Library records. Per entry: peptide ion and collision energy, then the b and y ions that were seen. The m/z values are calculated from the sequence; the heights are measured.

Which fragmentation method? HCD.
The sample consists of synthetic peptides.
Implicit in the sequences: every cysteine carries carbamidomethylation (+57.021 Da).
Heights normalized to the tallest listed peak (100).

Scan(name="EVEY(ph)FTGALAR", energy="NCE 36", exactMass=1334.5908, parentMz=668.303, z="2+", mzs=[175.119,229.118,246.156,358.161,359.240,430.277,487.299,588.346,735.415,978.444,1107.487], intensities=[34,18,27,3,32,20,95,98,100,53,29], assignment=["y1","b2","y2","b3","y3","y4","y5","y6","y7","y8","y9"])

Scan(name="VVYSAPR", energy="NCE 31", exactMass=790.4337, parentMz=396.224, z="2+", mzs=[175.119,199.144,272.172,343.209,430.241,593.304,692.373], intensities=[5,15,7,7,31,100,11], assignment=["y1","b2","y2","y3","y4","y5","y6"])

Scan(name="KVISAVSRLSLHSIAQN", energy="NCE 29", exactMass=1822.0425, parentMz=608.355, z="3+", mzs=[133.061,228.171,261.119,332.156,341.255,521.324,577.866,646.396,669.331,689.912,741.905,746.454,781.972,798.447,846.002,847.981,1154.726], intensities=[100,16,29,18,11,5,5,29,5,47,18,18,53,55,13,29,5], assignment=["y1","b2","y2","y3","b3","b10^2","b11^2","b12^2","y6","b13^2","y14^2","b14^2","b15^2","y15^2","b16^2","y16^2","b11"])

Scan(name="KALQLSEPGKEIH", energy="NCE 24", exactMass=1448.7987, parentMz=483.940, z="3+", mzs=[156.077,200.139,269.161,313.223,321.203,340.690,385.724,398.203,405.211,441.282,448.727,505.269,526.298,554.366,569.299,583.320,591.330,625.841,641.398,647.872,661.359,680.373,770.441,809.415,896.447,1009.531], intensities=[21,3,13,3,4,100,1,3,1,9,4,6,3,13,8,12,16,21,8,8,36,44,25,3,4,1], assignment=["y1","b2","y2","b3","b6^2","y6^2","b7^2","y3","y7^2","b4","y8^2","y9^2","y4","b5","y10^2","y5","b11^2","y11^2","b6","b12^2","y12^2","y6","b7","y7","y8","y9"])